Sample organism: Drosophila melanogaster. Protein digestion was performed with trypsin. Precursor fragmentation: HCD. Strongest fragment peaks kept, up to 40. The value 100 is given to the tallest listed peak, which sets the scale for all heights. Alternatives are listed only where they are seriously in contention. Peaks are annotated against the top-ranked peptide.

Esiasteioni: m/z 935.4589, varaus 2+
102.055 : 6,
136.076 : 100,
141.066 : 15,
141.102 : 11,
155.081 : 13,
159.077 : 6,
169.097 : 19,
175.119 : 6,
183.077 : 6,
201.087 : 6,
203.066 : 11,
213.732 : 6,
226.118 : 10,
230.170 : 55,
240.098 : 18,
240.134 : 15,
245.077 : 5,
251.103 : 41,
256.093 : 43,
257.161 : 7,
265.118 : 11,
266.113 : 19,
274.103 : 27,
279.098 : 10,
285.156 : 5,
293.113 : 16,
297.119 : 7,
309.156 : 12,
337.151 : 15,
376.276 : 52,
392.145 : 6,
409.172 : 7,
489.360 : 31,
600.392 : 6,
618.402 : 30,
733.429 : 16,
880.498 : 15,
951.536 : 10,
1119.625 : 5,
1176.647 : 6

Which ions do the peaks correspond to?
y1 +K[TMT6plex]: 376.276
y2 +L: 489.360
y3 +E: 618.402
y4 +D: 733.429
y5 +F: 880.498
y6 +A: 951.536
y8 +PA: 1119.625
y9 +G: 1176.647
b2 +AS: 159.077
b3 +D: 274.103
y3-H2O: 600.392
b2-H2O: 141.066
b3-H2O: 256.093
internal-PA-CO: 141.102
internal-GP: 155.081
internal-PA: 169.097
internal-SD: 203.066
internal-GPA: 226.118
internal-PAA: 240.134
internal-DE: 245.077
internal-DY-CO: 251.103
internal-YE-CO: 265.118
internal-DY: 279.098
internal-YE: 293.113
internal-FDE: 392.145
imm(E): 102.055
imm(Y): 136.076
cleaved tag: 230.170

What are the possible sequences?
ASDYEQGPAAFDELK[TMT6plex]
Confidence: very high, 99%
Competing matches: none in contention

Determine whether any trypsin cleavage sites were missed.
The peptide contains none.